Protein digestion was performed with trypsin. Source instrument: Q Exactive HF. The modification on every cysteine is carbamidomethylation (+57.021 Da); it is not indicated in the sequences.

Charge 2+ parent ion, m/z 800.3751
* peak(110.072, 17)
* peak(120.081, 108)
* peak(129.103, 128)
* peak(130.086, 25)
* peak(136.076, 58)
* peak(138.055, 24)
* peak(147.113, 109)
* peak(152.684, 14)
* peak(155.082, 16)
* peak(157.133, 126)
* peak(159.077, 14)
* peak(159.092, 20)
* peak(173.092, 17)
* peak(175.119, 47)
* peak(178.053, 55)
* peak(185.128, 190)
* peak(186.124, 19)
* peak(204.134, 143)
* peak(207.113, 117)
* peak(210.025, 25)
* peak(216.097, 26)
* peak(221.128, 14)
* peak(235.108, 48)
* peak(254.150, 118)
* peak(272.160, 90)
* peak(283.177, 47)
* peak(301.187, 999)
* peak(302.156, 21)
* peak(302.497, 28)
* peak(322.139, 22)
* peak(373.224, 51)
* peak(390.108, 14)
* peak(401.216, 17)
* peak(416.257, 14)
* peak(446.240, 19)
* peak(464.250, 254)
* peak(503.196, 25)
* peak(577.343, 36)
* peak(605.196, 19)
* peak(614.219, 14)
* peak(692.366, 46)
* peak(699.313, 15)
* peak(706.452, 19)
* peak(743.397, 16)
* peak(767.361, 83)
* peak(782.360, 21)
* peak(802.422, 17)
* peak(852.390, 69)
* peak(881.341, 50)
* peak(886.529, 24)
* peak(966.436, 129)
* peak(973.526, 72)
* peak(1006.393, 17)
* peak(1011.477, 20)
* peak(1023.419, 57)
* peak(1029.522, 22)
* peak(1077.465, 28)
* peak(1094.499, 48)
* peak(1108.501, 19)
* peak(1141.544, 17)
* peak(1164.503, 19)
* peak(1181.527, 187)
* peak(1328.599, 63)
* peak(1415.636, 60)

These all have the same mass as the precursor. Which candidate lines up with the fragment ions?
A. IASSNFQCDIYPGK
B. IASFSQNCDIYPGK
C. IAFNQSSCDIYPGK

B - IASFSQNCDIYPGK. b and y ion matches: 12 for A, 15 for B and 11 for C.

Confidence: 0.99
Fragment ions: 147.113 = y1 | 204.134 = y2 | 301.187 = y3 | 464.250 = y4 | 577.343 = y5 | 692.366 = y6 | 852.390 = y7 | 966.436 = y8 | 1094.499 = y9 | 1181.527 = y10 | 1328.599 = y11 | 1415.636 = y12 | 185.128 = b2 | 272.160 = b3 | 1023.419 = b9 | 129.103 = y1-H2O | 130.086 = y1-NH3 | 186.124 = y2-H2O | 283.177 = y3-H2O | 446.240 = y4-H2O | 1077.465 = y9-NH3 | 1164.503 = y10-NH3 | 699.313 = y12-H2O 2+ | 254.150 = b3-H2O | 401.216 = b4-H2O | 1006.393 = b9-NH3 | 157.133 = a2 | 155.082 = int. PG | 159.077 = int. AS | 207.113 = int. SF-CO | 216.097 = int. SQ | 235.108 = int. SF | 322.139 = int. SFS | 390.108 = int. NCD | 120.081 = imm. F | 136.076 = imm. Y